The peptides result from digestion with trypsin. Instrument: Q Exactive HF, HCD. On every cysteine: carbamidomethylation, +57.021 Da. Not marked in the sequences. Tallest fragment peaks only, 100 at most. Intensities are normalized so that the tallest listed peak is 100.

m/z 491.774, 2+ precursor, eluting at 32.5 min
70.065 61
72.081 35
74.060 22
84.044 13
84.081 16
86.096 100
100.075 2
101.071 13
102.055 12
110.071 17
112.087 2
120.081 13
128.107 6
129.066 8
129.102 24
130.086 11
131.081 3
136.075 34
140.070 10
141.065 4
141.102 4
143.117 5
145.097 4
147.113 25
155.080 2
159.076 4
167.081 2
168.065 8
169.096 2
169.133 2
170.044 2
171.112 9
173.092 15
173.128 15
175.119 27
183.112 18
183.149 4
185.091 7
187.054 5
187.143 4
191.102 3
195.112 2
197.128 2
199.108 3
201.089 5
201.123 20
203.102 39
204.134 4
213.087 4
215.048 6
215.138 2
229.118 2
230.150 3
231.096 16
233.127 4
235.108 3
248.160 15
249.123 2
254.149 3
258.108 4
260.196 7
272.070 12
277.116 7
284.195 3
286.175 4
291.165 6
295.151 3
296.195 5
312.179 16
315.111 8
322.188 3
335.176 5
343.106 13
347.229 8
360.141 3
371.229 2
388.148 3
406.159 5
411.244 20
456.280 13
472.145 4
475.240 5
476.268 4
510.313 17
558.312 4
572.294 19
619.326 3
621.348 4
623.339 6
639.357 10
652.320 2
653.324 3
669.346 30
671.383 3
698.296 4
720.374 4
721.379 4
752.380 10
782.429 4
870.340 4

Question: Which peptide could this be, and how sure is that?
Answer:
1. VTLPPHYR 95%

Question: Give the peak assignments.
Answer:
  70.065 Imm-P
  72.081 Imm-V
  74.060 Imm-T
  86.096 Imm-L/I
  110.071 Imm-H
  112.087 Imm-R-17
  136.075 Imm-Y
  173.128 a2
  175.119 y1
  183.112 b2-18
  201.123 b2
  296.195 b3-18
  335.176 y5^2
  475.240 y3
  572.294 y4
  652.320 y5-17
  669.346 y5
  782.429 y6

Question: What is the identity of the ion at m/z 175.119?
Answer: Ion y1 is the peak at m/z 175.119: the last residue (R), charge 1+.

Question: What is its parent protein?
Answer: Large ribosomal subunit protein uL24m (MRPL24, Q96A35, Homo sapiens), residues 13 to 20.

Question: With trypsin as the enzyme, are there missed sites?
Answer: Missed cleavages: none.

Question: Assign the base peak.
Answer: m/z 86.096 is Imm-L/I: the immonium ion of leucine or isoleucine.